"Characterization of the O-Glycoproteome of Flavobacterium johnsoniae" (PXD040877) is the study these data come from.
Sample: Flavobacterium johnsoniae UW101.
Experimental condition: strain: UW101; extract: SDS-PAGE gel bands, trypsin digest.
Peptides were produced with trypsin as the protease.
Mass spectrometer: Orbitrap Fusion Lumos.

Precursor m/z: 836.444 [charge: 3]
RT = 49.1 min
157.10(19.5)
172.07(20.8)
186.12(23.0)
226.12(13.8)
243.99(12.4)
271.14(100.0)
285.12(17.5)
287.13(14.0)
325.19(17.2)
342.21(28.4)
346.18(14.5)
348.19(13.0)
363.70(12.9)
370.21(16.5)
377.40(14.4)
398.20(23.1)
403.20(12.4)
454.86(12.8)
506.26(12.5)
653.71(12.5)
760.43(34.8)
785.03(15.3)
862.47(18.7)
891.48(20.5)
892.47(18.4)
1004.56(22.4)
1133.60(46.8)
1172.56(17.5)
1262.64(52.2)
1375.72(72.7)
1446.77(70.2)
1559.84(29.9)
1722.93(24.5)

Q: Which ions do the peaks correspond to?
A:
760.43,y7
891.48,y8
1004.56,y9
1133.60,y10
1262.64,y11
1375.72,y12
1446.77,y13
1559.84,y14
157.10,b2
271.14,b3
370.21,b4
342.21,a4
172.07,internal GN
348.19,internal YLA

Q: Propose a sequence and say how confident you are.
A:
1) VGNVGSASIYLALEELMNSGNLKK (confidence 0.99)